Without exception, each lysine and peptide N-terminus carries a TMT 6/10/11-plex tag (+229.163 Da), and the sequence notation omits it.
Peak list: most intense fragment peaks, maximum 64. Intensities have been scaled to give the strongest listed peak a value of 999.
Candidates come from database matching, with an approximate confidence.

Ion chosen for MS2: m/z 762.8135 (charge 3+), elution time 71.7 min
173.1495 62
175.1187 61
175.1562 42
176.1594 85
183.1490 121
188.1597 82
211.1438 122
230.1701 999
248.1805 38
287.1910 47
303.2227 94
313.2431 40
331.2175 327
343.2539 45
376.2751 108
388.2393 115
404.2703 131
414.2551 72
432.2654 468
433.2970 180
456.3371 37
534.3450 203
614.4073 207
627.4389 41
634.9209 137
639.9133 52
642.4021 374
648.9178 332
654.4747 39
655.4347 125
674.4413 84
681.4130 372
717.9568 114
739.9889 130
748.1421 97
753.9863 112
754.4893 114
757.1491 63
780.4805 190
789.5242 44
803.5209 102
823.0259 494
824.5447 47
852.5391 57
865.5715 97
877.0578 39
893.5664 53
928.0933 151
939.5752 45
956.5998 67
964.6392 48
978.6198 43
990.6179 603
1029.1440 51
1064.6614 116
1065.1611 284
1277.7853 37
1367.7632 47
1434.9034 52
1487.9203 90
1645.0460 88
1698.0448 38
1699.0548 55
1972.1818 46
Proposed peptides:
* TTPIPISKPLVFTGK (prob. 0.99)
PTMs: only the fixed ones | Chemical formula: C100[13C]12H187N20[15N]3O26 | Calculated mass: 2285.4331 Da | Precursor error: -6.3 ppm | Share of listed intensity explained: 77% | Bonds covered: 12 of 14 | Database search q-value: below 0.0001 | Protein: Dihydrolipoamide acetyltransferase component of pyruvate dehydrogenase complex (DBT, A0A3Q2I278) | Protein's organism: Equus caballus | Neutral mass: 2285.419 Da
Peak annotations:
183.1490,int(PI-CO)
211.1438,int(PI)
230.1701,intact tag
303.2227,a1
331.2175,b1
376.2751,y1
404.2703,a2
414.2551,b2-H2O
432.2654,b2
433.2970,y2
534.3450,y3
614.4073,a4
639.9133,b8-H2O^2
642.4021,b4
648.9178,b8^2
655.4347,int(PISK)
674.4413,y8^2
681.4130,y4
717.9568,y9^2
753.9863,b10^2
754.4893,b10^2 isotope
757.1491,precursor-NH3^3
780.4805,y5
803.5209,b11^2
823.0259,y11^2
824.5447,a6
852.5391,b6
865.5715,int(PIPISK)
877.0578,b12^2
893.5664,y6
928.0933,y13^2
939.5752,b7
978.6198,y14^2
990.6179,y7
1434.9034,y9
1645.0460,y11

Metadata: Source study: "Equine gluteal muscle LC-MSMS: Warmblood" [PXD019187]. Organism of origin: Equus caballus. Digested with trypsin. The measurements were made on Q Exactive HF.